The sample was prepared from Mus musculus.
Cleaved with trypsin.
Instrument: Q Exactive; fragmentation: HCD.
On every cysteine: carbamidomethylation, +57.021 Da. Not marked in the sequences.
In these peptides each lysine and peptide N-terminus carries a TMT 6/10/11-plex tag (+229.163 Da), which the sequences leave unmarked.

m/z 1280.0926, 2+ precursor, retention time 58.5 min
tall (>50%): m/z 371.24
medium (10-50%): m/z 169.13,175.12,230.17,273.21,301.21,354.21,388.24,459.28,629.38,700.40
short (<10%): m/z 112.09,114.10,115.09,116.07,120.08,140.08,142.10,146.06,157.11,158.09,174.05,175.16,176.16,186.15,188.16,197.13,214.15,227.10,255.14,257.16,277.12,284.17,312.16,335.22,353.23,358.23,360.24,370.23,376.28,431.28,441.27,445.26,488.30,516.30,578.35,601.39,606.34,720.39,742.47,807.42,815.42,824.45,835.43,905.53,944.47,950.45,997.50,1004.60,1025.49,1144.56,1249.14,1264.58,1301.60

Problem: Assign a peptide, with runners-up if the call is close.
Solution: ASAFNSW[Dioxidation]FENAEEDLTDPVR, 0.90

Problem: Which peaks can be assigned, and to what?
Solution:
112.09,imm(R-NH3)
120.08,imm(F)
157.11,y_1-H2O
158.09,y_1-NH3
169.13,int PV-CO
175.12,y_1
197.13,int PV
230.17,intact tag
257.16,y_2-NH3
273.21,a_1
277.12,int FE
301.21,b_1
312.16,int DPV
353.23,y_3-H2O
354.21,y_3-NH3
360.24,a_2
370.23,b_2-H2O
371.24,y_3
388.24,b_2
431.28,a_3
441.27,b_3-H2O
459.28,b_3
578.35,a_4
606.34,b_4
700.40,y_6
720.39,b_5
807.42,b_6
815.42,y_7
944.47,y_8
997.50,a_7
1025.49,b_7
1144.56,y_10
1301.60,b_9

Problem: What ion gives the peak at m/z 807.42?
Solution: The peak at m/z 807.42 is the ion b_6, which here means the first 6 residues (ASAFNS), charge 1+.

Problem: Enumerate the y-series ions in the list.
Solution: y1, y3, y6, y7, y8 and y10.